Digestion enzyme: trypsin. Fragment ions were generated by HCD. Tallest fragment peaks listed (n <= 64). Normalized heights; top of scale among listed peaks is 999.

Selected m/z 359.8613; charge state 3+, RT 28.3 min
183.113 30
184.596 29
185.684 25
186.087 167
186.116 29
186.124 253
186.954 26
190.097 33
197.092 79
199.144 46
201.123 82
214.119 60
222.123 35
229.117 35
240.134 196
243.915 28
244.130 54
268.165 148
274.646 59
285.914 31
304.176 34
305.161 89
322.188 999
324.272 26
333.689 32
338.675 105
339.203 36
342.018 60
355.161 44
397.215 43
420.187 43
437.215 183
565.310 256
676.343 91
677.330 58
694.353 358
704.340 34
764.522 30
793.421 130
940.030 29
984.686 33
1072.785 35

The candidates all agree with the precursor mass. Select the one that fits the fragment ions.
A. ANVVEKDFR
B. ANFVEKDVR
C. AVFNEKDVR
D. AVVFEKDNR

Answer: A

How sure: 0.99
Marked peaks:
322.19 → y2+
437.22 → y3+
565.31 → y4+
694.35 → y5+
793.42 → y6+
397.22 → y6++
186.09 → b2+
304.18 → y2-H2O+
305.16 → y2-NH3+
420.19 → y3-NH3+
274.65 → y4-NH3++
676.34 → y5-H2O+
677.33 → y5-NH3+
338.68 → y5-H2O++
186.12 → NV-CO internal
199.14 → VV internal
201.12 → VE-CO internal
214.12 → NV internal
229.12 → VE internal
244.13 → KD internal